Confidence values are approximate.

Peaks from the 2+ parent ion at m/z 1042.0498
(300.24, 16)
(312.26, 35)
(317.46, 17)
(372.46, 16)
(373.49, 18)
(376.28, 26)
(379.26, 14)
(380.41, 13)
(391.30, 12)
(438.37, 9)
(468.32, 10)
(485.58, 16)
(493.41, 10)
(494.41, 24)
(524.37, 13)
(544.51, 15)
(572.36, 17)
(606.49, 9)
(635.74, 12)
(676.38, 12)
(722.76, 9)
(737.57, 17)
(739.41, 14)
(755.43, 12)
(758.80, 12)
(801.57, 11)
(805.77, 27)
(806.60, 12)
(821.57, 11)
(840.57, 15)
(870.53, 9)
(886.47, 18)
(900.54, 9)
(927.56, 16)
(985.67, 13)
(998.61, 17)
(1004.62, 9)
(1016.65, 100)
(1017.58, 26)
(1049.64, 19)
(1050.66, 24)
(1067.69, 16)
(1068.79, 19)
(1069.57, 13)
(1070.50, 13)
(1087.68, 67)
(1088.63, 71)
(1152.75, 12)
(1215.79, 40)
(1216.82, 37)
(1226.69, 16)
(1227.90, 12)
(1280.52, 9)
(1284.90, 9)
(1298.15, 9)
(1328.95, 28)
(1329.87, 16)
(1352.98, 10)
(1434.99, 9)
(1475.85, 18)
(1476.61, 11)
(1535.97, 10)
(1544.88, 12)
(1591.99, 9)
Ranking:
1. FTLMDFLKAPNPVDFLSK - confident, 99%
Modified residues: none | Molecular formula: C99H151N21O26S | Theoretical neutral mass: 2082.0860 Da | Share of listed intensity explained: 41% | Backbone bonds with an ion: 7 of 17 | Precursor neutral mass: 2082.085 Da | Order taken from the database: F1-M4, P10-D14, F15-K18
Fragment matches: b4 493.41, y4 494.41, y10 2+ 544.51, b6 755.43, a7 840.57, y9-H2O 998.61, y9 1016.65, y9 isotope 1017.58, b9-H2O 1049.64, b9-NH3 1050.66, b9 1067.69, y10 1087.68, y11 1215.79, y11 isotope 1216.82, y12 1328.95, y12 isotope 1329.87, y13 1475.85

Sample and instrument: The material is from Gallus gallus. SILAC labelling (Arg10, Lys8), chromosome scaffold isolation; LC-MS/MS on LTQ Orbitrap Velos with CID and ion trap MS2. Digestion protease: trypsin. Measured on LTQ Orbitrap Velos. Fragment tolerance: 0.5 m/z.